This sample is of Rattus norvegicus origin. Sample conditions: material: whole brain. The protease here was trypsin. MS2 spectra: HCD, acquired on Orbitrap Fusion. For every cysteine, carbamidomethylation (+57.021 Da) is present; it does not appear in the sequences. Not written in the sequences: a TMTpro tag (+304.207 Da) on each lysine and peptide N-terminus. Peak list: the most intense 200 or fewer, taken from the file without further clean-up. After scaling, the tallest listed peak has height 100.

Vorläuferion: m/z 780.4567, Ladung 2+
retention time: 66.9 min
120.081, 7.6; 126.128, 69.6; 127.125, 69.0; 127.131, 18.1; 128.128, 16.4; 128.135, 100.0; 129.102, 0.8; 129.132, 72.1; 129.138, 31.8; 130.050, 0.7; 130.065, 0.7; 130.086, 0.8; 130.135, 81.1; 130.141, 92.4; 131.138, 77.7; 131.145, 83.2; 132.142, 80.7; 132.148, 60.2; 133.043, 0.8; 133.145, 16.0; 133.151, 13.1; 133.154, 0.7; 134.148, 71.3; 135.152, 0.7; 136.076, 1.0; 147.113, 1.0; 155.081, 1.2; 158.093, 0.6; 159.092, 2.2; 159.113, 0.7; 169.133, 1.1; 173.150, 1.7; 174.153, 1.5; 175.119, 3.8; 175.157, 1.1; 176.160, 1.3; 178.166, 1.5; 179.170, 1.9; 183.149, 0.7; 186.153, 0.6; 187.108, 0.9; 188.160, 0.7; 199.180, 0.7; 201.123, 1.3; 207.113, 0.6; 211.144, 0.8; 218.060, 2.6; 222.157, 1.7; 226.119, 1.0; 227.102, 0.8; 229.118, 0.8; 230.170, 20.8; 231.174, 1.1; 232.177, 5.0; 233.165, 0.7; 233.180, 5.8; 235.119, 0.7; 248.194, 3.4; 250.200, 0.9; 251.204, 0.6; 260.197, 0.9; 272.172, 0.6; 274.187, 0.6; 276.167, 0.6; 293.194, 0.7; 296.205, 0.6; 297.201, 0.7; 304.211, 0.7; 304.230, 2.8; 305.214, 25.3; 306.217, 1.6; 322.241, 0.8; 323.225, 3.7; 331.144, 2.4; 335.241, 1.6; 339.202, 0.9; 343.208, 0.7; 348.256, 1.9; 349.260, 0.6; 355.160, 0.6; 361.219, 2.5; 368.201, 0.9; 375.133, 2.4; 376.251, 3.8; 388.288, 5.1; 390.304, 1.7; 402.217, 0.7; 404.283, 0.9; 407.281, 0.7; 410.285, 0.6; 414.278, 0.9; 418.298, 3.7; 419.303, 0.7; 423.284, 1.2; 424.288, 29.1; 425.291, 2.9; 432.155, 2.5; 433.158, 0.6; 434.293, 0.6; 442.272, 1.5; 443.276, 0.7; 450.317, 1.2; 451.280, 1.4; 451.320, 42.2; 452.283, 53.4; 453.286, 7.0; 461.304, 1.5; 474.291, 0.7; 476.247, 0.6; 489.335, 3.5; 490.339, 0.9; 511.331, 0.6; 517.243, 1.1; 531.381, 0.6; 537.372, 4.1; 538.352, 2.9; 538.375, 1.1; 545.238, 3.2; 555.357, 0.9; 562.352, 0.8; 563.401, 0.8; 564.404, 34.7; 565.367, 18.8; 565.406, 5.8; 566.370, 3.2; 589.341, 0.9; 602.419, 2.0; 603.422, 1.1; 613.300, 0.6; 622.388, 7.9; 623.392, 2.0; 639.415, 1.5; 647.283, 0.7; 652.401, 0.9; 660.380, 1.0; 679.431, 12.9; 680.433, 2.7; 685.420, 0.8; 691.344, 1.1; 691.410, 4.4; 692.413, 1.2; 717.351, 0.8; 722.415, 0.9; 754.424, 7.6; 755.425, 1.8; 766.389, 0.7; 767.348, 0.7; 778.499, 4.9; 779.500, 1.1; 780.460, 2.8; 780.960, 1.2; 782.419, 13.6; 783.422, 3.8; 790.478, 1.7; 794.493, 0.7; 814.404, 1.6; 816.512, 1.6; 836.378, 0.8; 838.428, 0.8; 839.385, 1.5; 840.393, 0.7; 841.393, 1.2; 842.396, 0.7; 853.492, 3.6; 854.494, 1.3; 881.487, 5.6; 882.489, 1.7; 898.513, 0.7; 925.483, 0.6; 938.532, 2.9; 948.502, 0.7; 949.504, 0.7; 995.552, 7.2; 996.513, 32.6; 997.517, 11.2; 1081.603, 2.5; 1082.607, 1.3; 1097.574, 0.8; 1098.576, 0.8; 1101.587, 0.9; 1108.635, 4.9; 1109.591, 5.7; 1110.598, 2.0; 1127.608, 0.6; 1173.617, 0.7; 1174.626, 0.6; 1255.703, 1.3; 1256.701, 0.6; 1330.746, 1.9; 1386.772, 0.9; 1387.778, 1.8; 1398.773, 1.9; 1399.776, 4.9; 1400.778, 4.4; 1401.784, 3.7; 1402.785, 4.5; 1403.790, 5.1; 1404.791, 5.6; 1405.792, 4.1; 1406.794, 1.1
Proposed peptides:
- FLGCVDIK (confidence 0.99)
Modifications: only the fixed ones
Molecular formula: C59[13C]14H120N12[15N]4O18S
Calculated mass: 1558.9038 Da
Explained intensity: 86%
Backbone bonds with an ion: 7 of 7
From protein: 26S proteasome non-ATPase regulatory subunit 13 (Psmd13, B0BN93)
Residues: 179-186
Organism: Rattus norvegicus
Stretches of unproven order: none
Peak annotations: 120.081 = imm. F | 126.128 = tag reporter | 127.125 = tag reporter | 127.131 = tag reporter | 128.128 = tag reporter | 128.135 = tag reporter | 129.132 = tag reporter | 129.138 = tag reporter | 130.135 = tag reporter | 130.141 = tag reporter | 131.138 = tag reporter | 131.145 = tag reporter | 132.142 = tag reporter | 132.148 = tag reporter | 133.043 = imm. C(cam) | 133.145 = tag reporter | 133.151 = tag reporter | 133.154 = tag reporter | 134.148 = tag reporter | 135.152 = tag reporter | 201.123 = internal DI-CO | 218.060 = internal GC | 229.118 = internal DI | 305.214 = intact tag | 306.217 = intact tag iso1 | 331.144 = internal LGC | 375.133 = internal CVD | 424.288 = a1+ | 425.291 = a1+ iso1 | 432.155 = internal GCVD | 433.158 = internal GCVD iso1 | 434.293 = y1-NH3+ | 451.320 = y1+ | 452.283 = b1+ | 453.286 = b1+ iso1 | 537.372 = a2+ | 538.375 = a2+ iso1 | 564.404 = y2+ | 565.367 = b2+ | 565.406 = y2+ iso1 | 566.370 = b2+ iso1 | 622.388 = b3+ | 623.392 = b3+ iso1 | 679.431 = y3+ | 680.433 = y3+ iso1 | 754.424 = a4+ | 755.425 = a4+ iso1 | 778.499 = y4+ | 779.500 = y4+ iso1 | 780.460 = parent++ | 780.960 = parent++ iso1 | 782.419 = b4+ | 783.422 = b4+ iso1 | 853.492 = a5+ | 854.494 = a5+ iso1 | 881.487 = b5+ | 882.489 = b5+ iso1 | 938.532 = y5+ | 995.552 = y6+ | 996.513 = b6+ | 997.517 = b6+ iso1 | 1081.603 = a7+ | 1082.607 = a7+ iso1 | 1108.635 = y7+ | 1109.591 = b7+ | 1110.598 = b7+ iso1